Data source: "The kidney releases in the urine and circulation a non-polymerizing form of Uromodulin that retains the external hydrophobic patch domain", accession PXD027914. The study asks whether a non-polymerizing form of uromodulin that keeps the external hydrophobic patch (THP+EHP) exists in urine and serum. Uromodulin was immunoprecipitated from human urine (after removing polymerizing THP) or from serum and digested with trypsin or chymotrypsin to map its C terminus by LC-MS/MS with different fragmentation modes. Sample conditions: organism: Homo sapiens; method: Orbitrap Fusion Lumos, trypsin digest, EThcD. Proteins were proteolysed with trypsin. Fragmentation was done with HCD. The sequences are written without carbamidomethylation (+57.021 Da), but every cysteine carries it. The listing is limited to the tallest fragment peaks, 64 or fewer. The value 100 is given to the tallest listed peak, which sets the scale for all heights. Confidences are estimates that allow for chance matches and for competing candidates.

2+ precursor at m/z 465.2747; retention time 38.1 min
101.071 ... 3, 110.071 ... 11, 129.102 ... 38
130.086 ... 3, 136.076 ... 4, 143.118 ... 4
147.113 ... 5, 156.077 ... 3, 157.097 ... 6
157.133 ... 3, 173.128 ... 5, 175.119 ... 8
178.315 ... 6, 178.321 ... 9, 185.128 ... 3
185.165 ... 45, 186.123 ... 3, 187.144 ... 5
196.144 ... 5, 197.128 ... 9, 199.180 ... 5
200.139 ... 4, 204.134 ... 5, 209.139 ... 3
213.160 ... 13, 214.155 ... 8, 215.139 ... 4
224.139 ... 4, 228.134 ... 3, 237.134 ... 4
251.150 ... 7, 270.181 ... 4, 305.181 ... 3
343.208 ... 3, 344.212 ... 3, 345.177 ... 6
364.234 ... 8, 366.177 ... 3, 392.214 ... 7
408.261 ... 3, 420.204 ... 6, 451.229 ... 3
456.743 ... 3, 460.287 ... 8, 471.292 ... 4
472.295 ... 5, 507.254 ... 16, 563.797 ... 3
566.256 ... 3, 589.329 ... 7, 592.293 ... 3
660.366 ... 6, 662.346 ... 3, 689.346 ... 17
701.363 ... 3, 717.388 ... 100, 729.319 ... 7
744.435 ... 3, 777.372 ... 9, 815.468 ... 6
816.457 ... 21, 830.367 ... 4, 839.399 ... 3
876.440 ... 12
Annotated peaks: 717.388 y7+, 185.165 a2+, 816.457 y8+, 213.160 b2+, 460.287 y4+, 175.119 y1+, 589.329 y5+, 660.366 y6+, 270.181 b3+, 228.134 int. VGA
Shortlist: {"IVGAEALTR": 0.99}
Modifications: none; Formula: C40H72N12O13; Calculated mass: 928.5342 Da; Error: +0.7 ppm; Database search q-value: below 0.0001; Precursor neutral mass: 928.535 Da